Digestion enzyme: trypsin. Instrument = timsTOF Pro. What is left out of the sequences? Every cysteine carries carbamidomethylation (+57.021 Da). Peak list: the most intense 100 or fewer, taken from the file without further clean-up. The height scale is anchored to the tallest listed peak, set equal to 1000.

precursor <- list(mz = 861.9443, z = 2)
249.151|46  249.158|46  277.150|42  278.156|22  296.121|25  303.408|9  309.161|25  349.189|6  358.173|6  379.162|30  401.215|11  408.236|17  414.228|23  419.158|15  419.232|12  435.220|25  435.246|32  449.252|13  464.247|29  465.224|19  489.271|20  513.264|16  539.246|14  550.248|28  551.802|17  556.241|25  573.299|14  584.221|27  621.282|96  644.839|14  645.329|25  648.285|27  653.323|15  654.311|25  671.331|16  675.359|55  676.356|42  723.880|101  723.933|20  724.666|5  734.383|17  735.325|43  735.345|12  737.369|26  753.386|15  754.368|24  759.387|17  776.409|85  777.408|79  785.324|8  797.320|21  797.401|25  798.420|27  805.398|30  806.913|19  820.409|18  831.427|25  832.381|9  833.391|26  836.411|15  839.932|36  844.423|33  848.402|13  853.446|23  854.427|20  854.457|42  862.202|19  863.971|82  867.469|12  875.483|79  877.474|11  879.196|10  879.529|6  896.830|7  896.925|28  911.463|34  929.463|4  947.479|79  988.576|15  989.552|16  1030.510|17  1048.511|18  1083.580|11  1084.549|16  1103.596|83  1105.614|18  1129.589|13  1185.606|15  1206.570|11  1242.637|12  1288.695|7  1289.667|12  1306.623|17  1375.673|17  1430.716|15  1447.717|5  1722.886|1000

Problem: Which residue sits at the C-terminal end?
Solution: Arginine (R).

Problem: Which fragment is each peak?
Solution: 489.271 (y4); 675.359 (y5); 776.409 (y6); 875.483 (y7); 988.576 (y8); 551.802 (y9^2); 644.839 (y11^2); 1375.673 (y12); 723.880 (y13^2); 805.398 (y14^2); 277.150 (b2); 435.220 (b4); 621.282 (b6); 735.325 (b7); 848.402 (b8); 947.479 (b9); 1048.511 (b10); 401.215 (y3-NH3); 759.387 (y6-NH3); 929.463 (b9-H2O); 1030.510 (b10-H2O); 249.158 (a2); 853.446 (parent-NH3^2); 379.162 (int. YASG); 777.408 (y6 iso1)

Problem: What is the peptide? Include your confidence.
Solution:
#1 IYASGENLVTWADKR (0.99)

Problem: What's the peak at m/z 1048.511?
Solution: m/z 1048.511 is b10: the first 10 residues (IYASGENLVT), charge 1+.

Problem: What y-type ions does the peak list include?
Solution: y4, y5, y6, y7, y8, y9, y11, y12, y13 and y14.

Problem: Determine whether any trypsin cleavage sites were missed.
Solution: 1 missed, following K14.

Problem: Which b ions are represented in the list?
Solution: b2, b4, b6, b7, b8, b9 and b10.